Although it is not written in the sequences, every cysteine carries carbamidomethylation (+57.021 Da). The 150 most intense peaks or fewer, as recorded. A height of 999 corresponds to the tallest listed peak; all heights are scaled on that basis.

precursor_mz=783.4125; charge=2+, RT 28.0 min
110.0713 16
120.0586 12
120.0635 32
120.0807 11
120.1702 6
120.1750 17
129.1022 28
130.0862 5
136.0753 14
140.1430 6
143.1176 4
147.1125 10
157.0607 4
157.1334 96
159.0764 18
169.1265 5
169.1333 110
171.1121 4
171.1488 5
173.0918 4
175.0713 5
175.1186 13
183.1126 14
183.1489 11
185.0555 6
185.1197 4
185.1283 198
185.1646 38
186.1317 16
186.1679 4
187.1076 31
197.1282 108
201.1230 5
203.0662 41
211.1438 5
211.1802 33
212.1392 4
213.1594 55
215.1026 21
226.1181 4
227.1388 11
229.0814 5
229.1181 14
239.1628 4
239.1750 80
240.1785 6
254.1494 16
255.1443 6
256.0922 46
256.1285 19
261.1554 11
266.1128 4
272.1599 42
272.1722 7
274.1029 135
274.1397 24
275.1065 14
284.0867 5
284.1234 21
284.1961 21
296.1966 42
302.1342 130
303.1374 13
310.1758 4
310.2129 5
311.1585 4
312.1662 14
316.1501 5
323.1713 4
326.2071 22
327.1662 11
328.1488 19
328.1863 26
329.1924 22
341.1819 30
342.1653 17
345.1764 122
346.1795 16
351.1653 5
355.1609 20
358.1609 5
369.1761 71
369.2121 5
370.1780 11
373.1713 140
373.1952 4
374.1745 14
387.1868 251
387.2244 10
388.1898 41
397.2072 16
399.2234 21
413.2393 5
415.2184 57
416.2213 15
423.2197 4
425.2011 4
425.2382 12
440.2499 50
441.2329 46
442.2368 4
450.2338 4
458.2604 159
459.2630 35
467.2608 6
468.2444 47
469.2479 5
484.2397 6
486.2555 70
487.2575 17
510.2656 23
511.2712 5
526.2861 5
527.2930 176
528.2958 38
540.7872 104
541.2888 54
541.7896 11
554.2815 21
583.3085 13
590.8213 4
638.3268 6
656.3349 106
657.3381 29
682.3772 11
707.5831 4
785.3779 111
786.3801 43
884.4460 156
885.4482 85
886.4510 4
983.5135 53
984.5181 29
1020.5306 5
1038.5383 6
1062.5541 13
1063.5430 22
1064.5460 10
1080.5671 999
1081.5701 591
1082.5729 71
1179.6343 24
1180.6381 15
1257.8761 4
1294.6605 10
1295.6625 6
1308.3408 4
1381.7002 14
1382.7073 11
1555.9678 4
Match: LASDVPVVEEPTGPR
How sure: 99%
Runners-up: nothing close
Monoisotopic mass: 1564.8097 Da; Backbone bonds with an ion: 11 of 14; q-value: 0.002; Protein match: Cytochrome c (VSAL_I0093, B6EP52); Organism: Aliivibrio salmonicida
Identified fragments: 1080.5671 -> y10, 1081.5701 -> y10 M+1, 387.1868 -> b4, 185.1283 -> b2, 527.2930 -> y5, 458.2604 -> a5, 884.4460 -> y8, 373.1713 -> int. ASDV, 274.1029 -> int. ASD, 302.1342 -> int. SDV, 785.3779 -> y7, 169.1333 -> int. VP-CO, 197.1282 -> int. VP, 656.3349 -> y6, 540.7872 -> y10²⁺, 157.1334 -> a2, 885.4482 -> y8 M+1, 369.1761 -> b4-H2O, 1082.5729 -> y10 M+2, 486.2555 -> b5, 541.2888 -> y10²⁺ M+1, 983.5135 -> y9, 468.2444 -> b5-H2O, 256.0922 -> int. ASD-H2O, 786.3801 -> y7 M+1, 272.1599 -> b3, 296.1966 -> int. VPV, 203.0662 -> int. SD, 388.1898 -> b4 M+1, 528.2958 -> y5 M+1, 459.2630 -> a5 M+1, 187.1076 -> int. DV-CO, 984.5181 -> y9 M+1, 657.3381 -> y6 M+1, 328.1863 -> int. VVE, 1179.6343 -> y11, 510.2656 -> y5-NH3, 1063.5430 -> y10-NH3, 554.2815 -> int. PVVEE, 215.1026 -> int. DV, 284.1234 -> int. SDV-H2O, 328.1488 -> int. EPT, 256.1285 -> int. PTG, 159.0764 -> int. AS, 487.2575 -> b5 M+1, 254.1494 -> b3-H2O, 186.1317 -> b2 M+1, 1180.6381 -> y11 M+1, 312.1662 -> y3-NH3, 374.1745 -> int. ASDV M+1, 229.1181 -> int. VE, 1381.7002 -> y13, 275.1065 -> int. ASD M+1, 583.3085 -> b6, 175.1186 -> y1, 1062.5541 -> y10-H2O, 303.1374 -> int. SDV M+1, 425.2382 -> int. PVVE, 682.3772 -> b7, 1382.7073 -> y13 M+1, 541.7896 -> y10²⁺ M+2, 370.1780 -> b4-H2O M+1, 1294.6605 -> b13, 1064.5460 -> y10-NH3 M+1, 272.1722 -> y2, 638.3268 -> y6-H2O, 255.1443 -> y2-NH3, 185.0555 -> int. SD-H2O, 1295.6625 -> b13 M+1, 469.2479 -> b5-H2O M+1, 201.1230 -> int. VE-CO, 175.0713 -> int. SD-CO, 511.2712 -> y5-NH3 M+1, 358.1609 -> int. VEE, 886.4510 -> y8 M+2, 310.1758 -> int. VVE-H2O

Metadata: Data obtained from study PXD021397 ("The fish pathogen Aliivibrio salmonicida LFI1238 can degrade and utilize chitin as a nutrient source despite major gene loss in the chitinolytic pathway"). Organism(s): Aliivibrio salmonicida LFI1238. Cleavage enzyme: trypsin. Instrument: Q Exactive; fragmentation: HCD.